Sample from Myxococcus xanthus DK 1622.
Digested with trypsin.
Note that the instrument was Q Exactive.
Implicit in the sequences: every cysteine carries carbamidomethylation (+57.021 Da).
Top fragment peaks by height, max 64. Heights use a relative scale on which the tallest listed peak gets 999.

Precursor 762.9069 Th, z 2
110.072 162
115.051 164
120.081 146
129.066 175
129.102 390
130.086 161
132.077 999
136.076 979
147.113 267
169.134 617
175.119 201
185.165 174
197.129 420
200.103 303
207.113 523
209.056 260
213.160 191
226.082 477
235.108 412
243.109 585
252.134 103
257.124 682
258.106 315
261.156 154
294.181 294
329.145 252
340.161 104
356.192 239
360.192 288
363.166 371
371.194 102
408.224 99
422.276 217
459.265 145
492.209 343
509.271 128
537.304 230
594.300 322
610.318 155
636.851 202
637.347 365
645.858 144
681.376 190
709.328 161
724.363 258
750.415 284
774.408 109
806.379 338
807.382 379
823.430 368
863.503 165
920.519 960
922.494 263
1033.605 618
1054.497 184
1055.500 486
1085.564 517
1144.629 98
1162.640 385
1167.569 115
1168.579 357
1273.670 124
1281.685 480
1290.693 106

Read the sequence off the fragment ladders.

The precursor's neutral mass is 1523.799 Da, given m/z 762.9069 and charge 2+.

y ions, from the C-terminus, starting at water plus a proton (19.018):
y1 147.113: +128.095 = K
y2 294.181: +147.068 = F
y3 422.276: +128.095 = K
y4 537.304: +115.028 = D
y6 750.415: +213.111 = maybe G + R, or N + V; order not shown
y7 863.503: +113.088 = L/I
y8 920.519: +57.016 = G
y9 1033.605: +113.086 = L/I
y10 1162.640: +129.035 = E
Between the last y ion and the whole peptide (MH+): 362.17 = a gap, left open

b ions, from the N-terminus, starting at a proton (1.007):
b2 235.108: +234.101 = maybe A + Y, or F + S, or H + P; order not shown
b3 363.166: +128.058 = Q
b4 492.209: +129.043 = E

These steps get as far as [gap 234.101]QELGL[gap 213.111]DKFK, leaving the gaps open. I and L are not distinguished.

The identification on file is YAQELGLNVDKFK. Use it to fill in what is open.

234.101 = YA (calculated 234.100)
213.111 = NV (calculated 213.111)
Calculated mass 1523.798 Da; observed 1523.799 Da.

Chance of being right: 99%
Ion assignments: 120.081 Imm-F; 129.102 y1-H2O; 130.086 y1-NH3; 136.076 Imm-Y; 147.113 y1; 207.113 a2; 235.108 b2; 294.181 y2; 329.145 internal AQE; 363.166 b3; 371.194 internal QEL; 422.276 y3; 492.209 b4; 537.304 y4; 636.851 y11-H2O(2+); 637.347 y11-NH3(2+); 645.858 y11(2+); 681.376 y12(2+); 750.415 y6; 863.503 y7; 920.519 y8; 1033.605 y9; 1144.629 y10-H2O; 1162.640 y10; 1273.670 y11-NH3
Further peaks fit a co-eluting peptide: GAQVLFTPDGQAYR, charge 2, m/z 761.89; its peaks: 129.066 b2; 175.119 y1; 257.124 b3; 356.192 b4; 594.300 y5; 709.328 y6; 806.379 y7; 1054.497 y9